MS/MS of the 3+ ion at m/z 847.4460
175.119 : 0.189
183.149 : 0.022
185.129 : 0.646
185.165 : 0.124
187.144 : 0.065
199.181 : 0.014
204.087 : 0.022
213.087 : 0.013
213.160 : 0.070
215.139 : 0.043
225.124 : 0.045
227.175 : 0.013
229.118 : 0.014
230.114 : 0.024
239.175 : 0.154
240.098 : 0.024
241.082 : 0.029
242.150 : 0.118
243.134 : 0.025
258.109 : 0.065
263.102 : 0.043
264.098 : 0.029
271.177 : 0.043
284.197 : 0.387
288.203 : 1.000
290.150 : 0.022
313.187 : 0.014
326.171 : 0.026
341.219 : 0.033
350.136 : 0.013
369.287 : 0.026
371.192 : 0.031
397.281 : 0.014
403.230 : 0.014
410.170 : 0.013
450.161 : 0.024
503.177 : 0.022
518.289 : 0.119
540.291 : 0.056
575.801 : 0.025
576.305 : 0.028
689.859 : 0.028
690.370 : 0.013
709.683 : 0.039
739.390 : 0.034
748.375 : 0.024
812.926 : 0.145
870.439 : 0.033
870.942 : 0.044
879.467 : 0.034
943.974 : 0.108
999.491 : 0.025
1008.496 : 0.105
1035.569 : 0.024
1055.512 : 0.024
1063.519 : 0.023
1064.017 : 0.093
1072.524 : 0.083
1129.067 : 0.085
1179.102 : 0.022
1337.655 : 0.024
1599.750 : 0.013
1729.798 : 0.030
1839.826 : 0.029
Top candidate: LAVLQEFDFVVEDRPLEHDLR, probability 99%
Modified residues: none; Chemical formula: C115H178N30O35; Calculated mass: 2539.3071 Da; Explained intensity: 85%; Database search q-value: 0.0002
Fragment matches:
* 175.119 = y1
* 185.129 = b2
* 185.165 = internal VL-CO
* 213.160 = internal VL
* 215.139 = internal LE-CO
* 225.124 = internal LE-H2O
* 229.118 = internal VE
* 230.114 = internal QE-CO
* 240.098 = internal QE-H2O
* 242.150 = internal LQ
* 243.134 = internal LE
* 258.109 = internal QE
* 263.102 = internal FD
* 271.177 = y2-NH3
* 284.197 = b3
* 288.203 = y2
* 341.219 = internal VLQ
* 369.287 = a4
* 371.192 = internal LQE
* 397.281 = b4
* 403.230 = y3
* 410.170 = internal FDF
* 518.289 = y8 2+
* 540.291 = y4
* 575.801 = y9 2+
* 576.305 = y9 2+ isotope
* 689.859 = y11 2+
* 739.390 = y12 2+
* 812.926 = y13 2+
* 870.439 = y14 2+
* 870.942 = y14 2+ isotope
* 879.467 = y7
* 943.974 = y15 2+
* 999.491 = y16-H2O 2+
* 1008.496 = y16 2+
* 1035.569 = y8
* 1063.519 = y17-H2O 2+
* 1064.017 = y17-NH3 2+
* 1072.524 = y17 2+
* 1129.067 = y18 2+

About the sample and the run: Sample species: Vibrio anguillarum. Proteins were proteolysed with trypsin. For these measurements the instrument was Q Exactive and fragmentation was done by HCD.